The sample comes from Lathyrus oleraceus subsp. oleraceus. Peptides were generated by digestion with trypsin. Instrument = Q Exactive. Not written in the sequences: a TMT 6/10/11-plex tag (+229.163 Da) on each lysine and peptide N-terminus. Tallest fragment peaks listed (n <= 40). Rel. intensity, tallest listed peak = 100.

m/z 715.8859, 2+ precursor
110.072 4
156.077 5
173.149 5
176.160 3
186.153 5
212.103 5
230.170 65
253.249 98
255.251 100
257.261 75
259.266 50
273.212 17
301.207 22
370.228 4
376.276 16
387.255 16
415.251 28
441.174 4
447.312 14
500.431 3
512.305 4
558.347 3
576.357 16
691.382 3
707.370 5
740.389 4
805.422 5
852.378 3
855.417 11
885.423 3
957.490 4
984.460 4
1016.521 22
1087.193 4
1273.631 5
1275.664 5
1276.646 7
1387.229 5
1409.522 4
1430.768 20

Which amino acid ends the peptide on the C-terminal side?
Lysine (K).

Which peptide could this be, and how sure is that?
#1 ANPNNDEAK (prob. 0.99)

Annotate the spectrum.
m/z 230.170: whole tag
m/z 415.251: b2
m/z 1016.521: y7
m/z 301.207: b1
m/z 1430.768: parent
m/z 273.212: a1
m/z 387.255: a2
m/z 376.276: y1
m/z 576.357: y3
m/z 447.312: y2
m/z 855.417: b6
m/z 805.422: y5
m/z 707.370: parent-NH3^2
m/z 740.389: b5
m/z 441.174: internal PNND
m/z 984.460: b7
m/z 512.305: b3
m/z 691.382: y4
m/z 558.347: y3-H2O

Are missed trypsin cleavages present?
No, none.

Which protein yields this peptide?
Lipocalin/cytosolic fatty-acid binding domain-containing protein (KIW84_010542, A0A9D4YKB6, Pisum sativum), residues 74 to 82.

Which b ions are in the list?
b1, b2, b3, b5, b6 and b7.

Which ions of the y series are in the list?
y1, y2, y3, y4, y5 and y7.